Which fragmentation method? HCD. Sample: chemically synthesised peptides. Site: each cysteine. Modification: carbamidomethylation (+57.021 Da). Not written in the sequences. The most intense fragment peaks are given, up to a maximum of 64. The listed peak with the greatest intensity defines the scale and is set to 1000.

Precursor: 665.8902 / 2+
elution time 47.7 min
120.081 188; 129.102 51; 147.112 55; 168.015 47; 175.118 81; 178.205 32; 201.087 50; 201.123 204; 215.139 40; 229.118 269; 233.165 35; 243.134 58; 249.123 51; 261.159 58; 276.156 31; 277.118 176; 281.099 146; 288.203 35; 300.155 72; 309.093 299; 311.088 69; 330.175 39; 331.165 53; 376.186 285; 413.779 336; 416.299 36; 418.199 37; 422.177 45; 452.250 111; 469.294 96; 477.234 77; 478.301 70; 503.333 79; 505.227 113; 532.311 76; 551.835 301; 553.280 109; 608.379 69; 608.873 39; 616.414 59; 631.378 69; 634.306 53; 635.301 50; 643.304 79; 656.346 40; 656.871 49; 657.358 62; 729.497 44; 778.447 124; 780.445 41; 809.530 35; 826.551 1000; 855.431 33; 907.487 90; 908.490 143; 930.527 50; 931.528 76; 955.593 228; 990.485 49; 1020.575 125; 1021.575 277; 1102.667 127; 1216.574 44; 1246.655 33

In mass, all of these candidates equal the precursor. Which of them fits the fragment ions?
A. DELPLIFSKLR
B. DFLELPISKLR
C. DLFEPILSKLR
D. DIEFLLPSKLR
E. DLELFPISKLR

DLFEPILSKLR, labeled C. b and y ions that find a matching peak: 5 for A, 12 for B, 16 for C, 11 for D and 9 for E.

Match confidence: 0.99
Labelled peaks:
175.118: y_1
288.203: y_2
416.299: y_3
503.333: y_4
616.414: y_5
729.497: y_6
826.551: y_7
413.779: y_7 2+
955.593: y_8
478.301: y_8 2+
1102.667: y_9
551.835: y_9 2+
608.379: y_10 2+
229.118: b_2
376.186: b_3
505.227: b_4
809.530: y_7-NH3
469.294: y_8-H2O 2+
201.123: a_2
477.234: a_4
233.165: int LF-CO
249.123: int FE-CO
261.159: int LF
277.118: int FE
120.081: immonium F